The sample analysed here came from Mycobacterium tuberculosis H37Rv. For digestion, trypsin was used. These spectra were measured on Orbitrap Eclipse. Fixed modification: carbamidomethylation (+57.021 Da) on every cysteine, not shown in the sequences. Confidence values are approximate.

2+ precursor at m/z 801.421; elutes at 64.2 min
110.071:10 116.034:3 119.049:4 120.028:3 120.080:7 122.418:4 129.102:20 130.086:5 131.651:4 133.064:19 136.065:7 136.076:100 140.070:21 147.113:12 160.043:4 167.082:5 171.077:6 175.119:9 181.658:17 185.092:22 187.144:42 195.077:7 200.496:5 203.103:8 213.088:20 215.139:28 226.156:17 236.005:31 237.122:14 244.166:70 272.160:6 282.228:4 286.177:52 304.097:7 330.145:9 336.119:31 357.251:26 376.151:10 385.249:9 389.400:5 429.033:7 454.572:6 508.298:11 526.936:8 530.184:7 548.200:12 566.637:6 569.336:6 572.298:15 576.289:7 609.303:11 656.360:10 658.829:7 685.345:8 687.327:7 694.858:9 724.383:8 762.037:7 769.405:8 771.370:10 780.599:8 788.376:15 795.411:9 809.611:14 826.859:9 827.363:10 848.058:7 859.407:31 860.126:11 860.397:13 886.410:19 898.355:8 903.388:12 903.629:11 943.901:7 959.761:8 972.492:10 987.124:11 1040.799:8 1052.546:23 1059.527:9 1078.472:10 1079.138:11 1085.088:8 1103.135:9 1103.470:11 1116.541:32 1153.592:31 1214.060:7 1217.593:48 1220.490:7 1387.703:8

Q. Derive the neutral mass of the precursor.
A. 1600.827 Da, calculated as (m/z − 1.00728) × 2.

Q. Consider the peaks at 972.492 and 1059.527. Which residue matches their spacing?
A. The residue matching the gap of 87.035 is serine (S), residue mass 87.032.

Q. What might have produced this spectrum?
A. TIAVTGSIATDHLM(ox)R, firm

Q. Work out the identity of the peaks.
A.
imm H: 110.071
y1: 175.119
a2: 187.144
b2: 215.139
internal AVT: 272.160
b3: 286.177
a4: 357.251
b4: 385.249
y4-CH4SO: 508.298
y4: 572.298
y11²⁺: 609.303
y12²⁺: 658.829
y13-H2O²⁺: 685.345
y5: 687.327
y6: 788.376
y7-CH4SO: 795.411
y7: 859.407
y8: 972.492
y10-CH4SO: 1052.546
y9: 1059.527
y10: 1116.541
y11-CH4SO: 1153.592
y11: 1217.593
y13: 1387.703

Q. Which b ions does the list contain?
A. b2, b3 and b4.

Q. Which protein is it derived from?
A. Adenosine kinase (adoK, P9WID5), residues 2 to 16.

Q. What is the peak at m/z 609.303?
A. m/z 609.303 is y11²⁺: the last 11 residues (TGSIATDHLMR), charge 2+.